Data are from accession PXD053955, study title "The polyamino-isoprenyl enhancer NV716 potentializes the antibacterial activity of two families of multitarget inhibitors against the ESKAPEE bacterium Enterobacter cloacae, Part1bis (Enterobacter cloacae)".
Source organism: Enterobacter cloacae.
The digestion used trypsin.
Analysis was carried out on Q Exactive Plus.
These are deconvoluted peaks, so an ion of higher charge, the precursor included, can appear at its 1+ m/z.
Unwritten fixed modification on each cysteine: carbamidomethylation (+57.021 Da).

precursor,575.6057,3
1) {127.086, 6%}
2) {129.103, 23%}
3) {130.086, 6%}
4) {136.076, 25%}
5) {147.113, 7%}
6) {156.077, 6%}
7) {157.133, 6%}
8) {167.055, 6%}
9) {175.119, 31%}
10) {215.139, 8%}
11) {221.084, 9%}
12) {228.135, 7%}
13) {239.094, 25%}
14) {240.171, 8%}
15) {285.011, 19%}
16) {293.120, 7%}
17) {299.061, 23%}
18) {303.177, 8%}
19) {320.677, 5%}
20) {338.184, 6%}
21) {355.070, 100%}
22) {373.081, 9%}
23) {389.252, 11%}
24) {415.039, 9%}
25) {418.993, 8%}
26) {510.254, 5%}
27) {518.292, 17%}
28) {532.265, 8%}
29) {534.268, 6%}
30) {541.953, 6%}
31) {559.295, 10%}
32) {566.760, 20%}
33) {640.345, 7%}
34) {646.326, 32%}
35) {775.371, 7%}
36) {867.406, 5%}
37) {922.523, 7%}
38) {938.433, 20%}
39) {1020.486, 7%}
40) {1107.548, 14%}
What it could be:
  LAQQQAM(ox)YESQQQR (fairly confident, 85%)
  LAQQQSMYESQQQR (doubtful, 15%)
The evidence is split between these peptides.
PTMs: oxidation on M7; Molecular formula: C70H113N23O26S; Monoisotopic mass: 1723.7948 Da; Error: +0.3 ppm; Intensity explained: 26%; Bonds covered: 7 of 13
Annotated peaks (top candidate):
1) {127.086, 6%} unassigned
2) {129.103, 23%} unassigned
3) {130.086, 6%} unassigned
4) {136.076, 25%} imm. Y
5) {147.113, 7%} unassigned
6) {156.077, 6%} unassigned
7) {157.133, 6%} a2
8) {167.055, 6%} unassigned
9) {175.119, 31%} y1
10) {215.139, 8%} unassigned
11) {221.084, 9%} unassigned
12) {228.135, 7%} unassigned
13) {239.094, 25%} unassigned
14) {240.171, 8%} unassigned
15) {285.011, 19%} unassigned
16) {293.120, 7%} unassigned
17) {299.061, 23%} unassigned
18) {303.177, 8%} y2
19) {320.677, 5%} unassigned
20) {338.184, 6%} unassigned
21) {355.070, 100%} unassigned
22) {373.081, 9%} unassigned
23) {389.252, 11%} unassigned
24) {415.039, 9%} unassigned
25) {418.993, 8%} unassigned
26) {510.254, 5%} unassigned
27) {518.292, 17%} unassigned
28) {532.265, 8%} unassigned
29) {534.268, 6%} unassigned
30) {541.953, 6%} unassigned
31) {559.295, 10%} y4
32) {566.760, 20%} unassigned
33) {640.345, 7%} b6
34) {646.326, 32%} y5
35) {775.371, 7%} y6
36) {867.406, 5%} unassigned
37) {922.523, 7%} unassigned
38) {938.433, 20%} y7
39) {1020.486, 7%} unassigned
40) {1107.548, 14%} unassigned